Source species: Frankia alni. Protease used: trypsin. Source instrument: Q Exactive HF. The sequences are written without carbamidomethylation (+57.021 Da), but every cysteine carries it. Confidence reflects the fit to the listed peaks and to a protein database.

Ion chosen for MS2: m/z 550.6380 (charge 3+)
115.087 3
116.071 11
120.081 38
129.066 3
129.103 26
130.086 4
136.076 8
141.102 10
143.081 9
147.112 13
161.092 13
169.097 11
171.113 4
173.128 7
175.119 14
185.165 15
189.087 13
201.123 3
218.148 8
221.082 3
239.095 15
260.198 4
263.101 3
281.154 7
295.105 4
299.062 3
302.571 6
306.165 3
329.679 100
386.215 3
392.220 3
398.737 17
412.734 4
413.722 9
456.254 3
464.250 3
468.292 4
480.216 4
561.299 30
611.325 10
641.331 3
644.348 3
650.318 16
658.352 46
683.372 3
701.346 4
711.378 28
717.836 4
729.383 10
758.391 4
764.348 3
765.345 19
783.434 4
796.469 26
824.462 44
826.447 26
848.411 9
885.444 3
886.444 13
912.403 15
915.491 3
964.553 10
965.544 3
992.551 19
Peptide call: IGERPTGIPAPPTTSR, confident
Cleavages seen: 9 of 15; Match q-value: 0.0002; Protein match: Probable allantoicase (alc, Q0RQQ6); Position in protein: 422-437; Organism: Frankia alni
Interpreted peaks: 141.102 is int(PA-CO) | 161.092 is int(TS-CO) | 169.097 is int(PA) | 171.113 is b2 | 175.119 is y1 | 189.087 is int(TS) | 281.154 is y5++ | 329.679 is y6++ | 412.734 is b8++ | 413.722 is y8++ | 456.254 is b4 | 464.250 is y4 | 561.299 is y5 | 641.331 is y6-NH3 | 658.352 is y6 | 711.378 is b7 | 729.383 is y7 | 796.469 is a8 | 824.462 is b8 | 826.447 is y8 | 964.553 is a10 | 992.551 is b10